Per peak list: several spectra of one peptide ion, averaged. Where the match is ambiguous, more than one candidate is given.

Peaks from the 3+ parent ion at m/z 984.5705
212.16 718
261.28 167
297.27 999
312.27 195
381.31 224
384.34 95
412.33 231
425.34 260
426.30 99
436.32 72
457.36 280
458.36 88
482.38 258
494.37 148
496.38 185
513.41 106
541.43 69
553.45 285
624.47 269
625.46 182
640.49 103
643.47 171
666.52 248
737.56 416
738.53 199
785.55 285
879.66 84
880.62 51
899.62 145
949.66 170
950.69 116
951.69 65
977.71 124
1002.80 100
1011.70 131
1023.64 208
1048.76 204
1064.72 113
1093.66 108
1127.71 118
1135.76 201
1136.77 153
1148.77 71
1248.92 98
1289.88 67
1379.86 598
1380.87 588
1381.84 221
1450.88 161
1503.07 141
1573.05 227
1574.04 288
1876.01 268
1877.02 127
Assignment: GPGLISPTILKPDIVAPGVDILAAWVPNK
How sure: 90%
Modified residues: none | Elemental formula: C139H227N33O37 | Monoisotopic mass: 2950.6896 Da | Share of listed intensity explained: 42% | Stretches of unproven order: G1-G3, L4-L10, K11-D13, I14-V15, P17-D20, V26-P27, N28-K29
Interpreted peaks: b3 = 212.16, y2 = 261.28, a4 = 297.27, y4 = 457.36, y4 13C = 458.36, y5 = 643.47, y7 = 785.55, b10 = 949.66, b10 13C = 950.69, y9 = 1011.70, b13 = 1289.88, y13 = 1379.86, y13 13C = 1380.87, y14 = 1450.88, b16 = 1573.05

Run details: The material is from Zea mays. Fragmented by HCD. Fragment tolerance: 0.5 m/z.